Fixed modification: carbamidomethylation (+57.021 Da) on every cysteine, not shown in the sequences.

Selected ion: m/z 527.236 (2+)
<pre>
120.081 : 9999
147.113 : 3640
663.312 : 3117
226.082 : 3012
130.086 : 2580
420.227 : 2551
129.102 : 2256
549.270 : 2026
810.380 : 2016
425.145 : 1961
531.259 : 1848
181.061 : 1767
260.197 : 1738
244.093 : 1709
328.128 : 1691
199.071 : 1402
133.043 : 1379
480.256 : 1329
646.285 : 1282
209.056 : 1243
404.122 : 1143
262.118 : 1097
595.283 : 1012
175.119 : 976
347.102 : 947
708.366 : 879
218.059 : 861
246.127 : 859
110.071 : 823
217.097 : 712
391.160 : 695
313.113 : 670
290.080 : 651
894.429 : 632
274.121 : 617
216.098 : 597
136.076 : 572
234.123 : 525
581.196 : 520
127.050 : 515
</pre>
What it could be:
* ENFNECLK - 99%
Mods: only the fixed ones
Formula: C44H68N12O16S
Theoretical neutral mass: 1052.4597 Da
Intensity explained: 71%
Cleavages seen: 6 of 7
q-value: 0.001
Measured neutral mass: 1052.457 Da
Labelled peaks:
<pre>
120.081 : 9999 "immonium F"
147.113 : 3640 "y1"
663.312 : 3117 "y5"
226.082 : 3012 "b2-18"
130.086 : 2580 "y1-17"
420.227 : 2551 "y3"
129.102 : 2256 "y1-18"
549.270 : 2026 "y4"
810.380 : 2016 "y6"
425.145 : 1961 "n/a"
531.259 : 1848 "y4-18"
181.061 : 1767 "n/a"
260.197 : 1738 "y2"
244.093 : 1709 "b2"
328.128 : 1691 "n/a"
199.071 : 1402 "n/a"
133.043 : 1379 "immonium C(cam)"
480.256 : 1329 "n/a"
646.285 : 1282 "y5-17"
209.056 : 1243 "n/a"
404.122 : 1143 "internal-NEC"
262.118 : 1097 "internal-NF"
595.283 : 1012 "n/a"
175.119 : 976 "n/a"
347.102 : 947 "n/a"
708.366 : 879 "n/a"
218.059 : 861 "n/a"
246.127 : 859 "internal-CL-28"
110.071 : 823 "n/a"
217.097 : 712 "n/a"
391.160 : 695 "b3"
313.113 : 670 "n/a"
290.080 : 651 "internal-EC"
894.429 : 632 "n/a"
274.121 : 617 "internal-CL"
216.098 : 597 "a2"
136.076 : 572 "n/a"
234.123 : 525 "internal-NF-28"
581.196 : 520 "n/a"
127.050 : 515 "n/a"
</pre>

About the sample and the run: Species in the dataset: Spodoptera frugiperda and Trichoplusia ni. The sample: strain: Sf21; material: cells; extract: tryptic peptides, high pH reversed-phase prefractionated; method: MaxQuant Andromeda peak list, HCD FTMS. Enzymatic digestion was performed using trypsin. The software merged each recognised isotope cluster into one peak at charge 1.